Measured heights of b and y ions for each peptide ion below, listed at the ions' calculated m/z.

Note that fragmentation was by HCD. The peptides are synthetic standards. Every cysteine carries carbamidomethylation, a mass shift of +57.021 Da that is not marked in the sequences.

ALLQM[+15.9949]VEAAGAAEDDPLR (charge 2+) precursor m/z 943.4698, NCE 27
175.119	4	y1
185.128	8	b2
298.213	6	b3
385.256	25	y3
426.271	7	b4
500.283	10	y4
573.307	13	b5
615.310	5	y5
672.375	10	b6
730.838	4	y14(2+)
744.352	9	y6
794.867	17	y15(2+)
801.417	8	b7
815.389	20	y7
851.409	7	y16(2+)
872.455	9	b8
886.427	11	y8
943.448	100	y9
1014.485	45	y10
1085.522	38	y11
1214.565	57	y12
1313.633	34	y13
1460.669	21	y14
1588.727	6	y15

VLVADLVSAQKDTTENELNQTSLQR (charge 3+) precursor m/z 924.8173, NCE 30
175.119	45	y1
213.160	100	b2
303.178	24	y2
312.228	42	b3
383.265	9	b4
416.262	17	y3
498.292	44	b5
503.294	35	y4
604.341	47	y5
611.376	34	b6
710.445	18	b7
732.400	34	y6
846.443	85	y7
907.463	37	b17(2+)
959.527	54	y8
1032.004	37	y18(2+)
1081.538	25	y19(2+)
1138.080	14	y20(2+)
1195.593	18	y21(2+)
1202.612	26	y10
1231.112	14	y22(2+)
1280.646	22	y23(2+)

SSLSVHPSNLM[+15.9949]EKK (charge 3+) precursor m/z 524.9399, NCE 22
147.113	1	y1
175.071	25	b2
275.208	3	y2
288.155	3	b3
306.161	1	b6(2+)
375.187	2	b4
481.752	6	y8(2+)
550.282	10	y9(2+)
551.286	2	y4
585.285	1	b11(2+)
599.816	11	y10(2+)
611.315	3	b6
643.332	66	y11(2+)
649.806	1	b12(2+)
699.874	100	y12(2+)
713.853	1	b13(2+)
743.390	15	y13(2+)
778.413	1	y6
909.442	1	b9
962.498	4	y8
1022.527	1	b10
1099.556	1	y9

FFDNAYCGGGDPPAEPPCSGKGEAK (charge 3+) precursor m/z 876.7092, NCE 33
147.113	12	y1
218.150	17	y2
295.144	10	b2
404.214	6	y4
410.171	9	b3
467.227	12	y9(2+)
515.753	46	y10(2+)
589.330	10	y6
595.251	13	b5
712.846	41	y14(2+)
836.393	9	y8
933.446	29	y9
1030.499	100	y10
1204.436	9	b11
1327.631	11	y13
1424.684	15	y14

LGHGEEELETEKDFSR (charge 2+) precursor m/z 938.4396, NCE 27
175.119	9	y1
308.172	35	b3
365.193	9	b4
409.219	31	y3
494.236	19	b5
524.246	11	y4
623.278	24	b6
652.341	19	y5
752.321	18	b7
781.384	8	y6
784.857	20	y13(2+)
853.387	100	y14(2+)
865.405	19	b8
881.898	21	y15(2+)
882.432	37	y7
994.448	19	b9
1011.474	29	y8
1124.558	19	y9
1253.601	17	y10
1382.643	18	y11
1467.660	15	b13
1511.686	8	y12
1568.708	42	y13